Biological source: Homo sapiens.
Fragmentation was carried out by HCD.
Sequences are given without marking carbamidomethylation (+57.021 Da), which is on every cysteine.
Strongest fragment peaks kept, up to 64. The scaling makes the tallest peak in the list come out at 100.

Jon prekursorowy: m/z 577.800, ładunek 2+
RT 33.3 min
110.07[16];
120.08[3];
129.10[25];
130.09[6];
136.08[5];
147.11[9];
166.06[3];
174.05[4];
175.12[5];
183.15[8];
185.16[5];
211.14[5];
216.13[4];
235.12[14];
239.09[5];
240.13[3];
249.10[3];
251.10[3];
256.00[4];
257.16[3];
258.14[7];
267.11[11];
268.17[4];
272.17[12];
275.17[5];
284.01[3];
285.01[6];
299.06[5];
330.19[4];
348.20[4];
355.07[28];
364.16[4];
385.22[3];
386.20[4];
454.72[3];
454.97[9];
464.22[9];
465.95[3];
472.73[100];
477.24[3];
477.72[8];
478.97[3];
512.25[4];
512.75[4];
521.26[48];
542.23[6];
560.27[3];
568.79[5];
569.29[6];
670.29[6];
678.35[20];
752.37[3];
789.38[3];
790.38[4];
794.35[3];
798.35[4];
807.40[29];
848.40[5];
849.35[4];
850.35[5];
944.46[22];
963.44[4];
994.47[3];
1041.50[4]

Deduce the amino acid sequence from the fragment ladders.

Charge 2+ and m/z 577.800 put the neutral mass of the precursor at 1153.585 Da.

y ions: C-terminus first, starting mass water plus a proton (19.018):
y1 147.11: +128.09 = K
y2 275.17: +128.06 = Q
y 678.35: +403.18 = unidentified residues
y 807.40: +129.05 = E
y 944.46: +137.06 = H
y 1041.50: +97.04 = P
From the last y ion to the whole peptide (MH+): 113.09 = L/I

b ions in order from the N-terminus, measured from a proton (1.007):
b2 211.14: +210.13 = maybe L/I + P; order not shown
b3 348.20: +137.06 = H
b4 477.24: +129.04 = E
b6 752.37: +275.13 = maybe F + Q, or K + M(+15.99); order not shown
Whole peptide (MH+, less water) minus the last b ion: 384.21 = unidentified residues

Given the precursor mass, the b ion at 752.37 and the y ion at 275.17 break bonds that are 128.06 apart: Q

Together the steps give LPHE[275.13]QQK, with each open stretch written as its mass. Mass does not tell L from I, so L stands for either.

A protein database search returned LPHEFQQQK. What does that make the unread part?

Gap 275.13 -> FQ (275.127)
Total: 1153.588 Da calculated, 1153.585 Da from the precursor.

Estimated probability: 99%
Fragment annotation: 110.07 -> imm H; 120.08 -> imm F; 129.10 -> y1-H2O; 130.09 -> y1-NH3; 147.11 -> y1; 183.15 -> a2; 211.14 -> b2; 235.12 -> int. PH; 249.10 -> int. HE-H2O; 257.16 -> y2-H2O; 258.14 -> y2-NH3; 267.11 -> int. HE; 275.17 -> y2; 330.19 -> b3-H2O; 348.20 -> b3; 364.16 -> int. PHE; 385.22 -> y3-H2O; 386.20 -> y3-NH3; 464.22 -> y7-NH3++; 472.73 -> y7++; 477.24 -> b4; 512.25 -> y8-H2O++; 512.75 -> y8-NH3++; 521.26 -> y8++; 542.23 -> int. HEFQ; 568.79 -> precursor-H2O++; 569.29 -> precursor-H2O++ isotope; 678.35 -> y5; 752.37 -> b6; 789.38 -> y6-H2O; 807.40 -> y6; 944.46 -> y7; 1041.50 -> y8